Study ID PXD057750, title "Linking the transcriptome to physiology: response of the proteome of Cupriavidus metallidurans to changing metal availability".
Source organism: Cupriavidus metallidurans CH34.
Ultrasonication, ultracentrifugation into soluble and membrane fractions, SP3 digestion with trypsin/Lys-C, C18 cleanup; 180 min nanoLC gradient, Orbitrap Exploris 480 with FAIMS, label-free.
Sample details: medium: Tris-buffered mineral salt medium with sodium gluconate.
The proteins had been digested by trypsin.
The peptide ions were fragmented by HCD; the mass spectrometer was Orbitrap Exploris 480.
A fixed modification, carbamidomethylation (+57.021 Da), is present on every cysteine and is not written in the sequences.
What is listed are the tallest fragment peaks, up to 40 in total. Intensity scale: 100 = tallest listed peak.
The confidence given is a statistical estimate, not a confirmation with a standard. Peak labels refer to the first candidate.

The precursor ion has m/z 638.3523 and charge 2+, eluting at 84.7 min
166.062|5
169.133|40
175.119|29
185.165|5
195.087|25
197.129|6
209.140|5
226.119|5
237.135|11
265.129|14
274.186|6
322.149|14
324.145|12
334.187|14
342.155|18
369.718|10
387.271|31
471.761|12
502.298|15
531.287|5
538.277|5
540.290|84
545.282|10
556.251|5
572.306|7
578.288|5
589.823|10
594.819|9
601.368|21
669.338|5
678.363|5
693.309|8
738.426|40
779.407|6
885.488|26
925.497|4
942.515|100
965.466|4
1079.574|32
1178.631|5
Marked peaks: y1 at 175.119, y2 at 274.186, y3 at 387.271, y4 at 502.298, y5 at 601.368, y6 at 738.426, y6^2+ at 369.718, y7 at 885.488, y8 at 942.515, y8^2+ at 471.761, y9 at 1079.574, y9^2+ at 540.290, y10 at 1178.631, y10^2+ at 589.823, b2 at 197.129, b3 at 334.187, b5 at 538.277, y9-H2O^2+ at 531.287, a2 at 169.133, internal HG at 195.087, internal VH-CO at 209.140, internal VH at 237.135, internal HGF at 342.155
Best match: PVHGFHVDLVR - almost certain
Mods: none
Theoretical neutral mass: 1274.6884 Da
Bond coverage: 10 of 10
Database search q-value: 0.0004
Protein match: 5-methyltetrahydropteroyltriglutamate--homocysteine methyltransferase (metE, Q1LEK0)
Position in protein: 260-270
Organism: Cupriavidus metallidurans
Neutral mass: 1274.690 Da
Specificity: one end was not made by the enzyme
Residues whose order the peaks leave open: none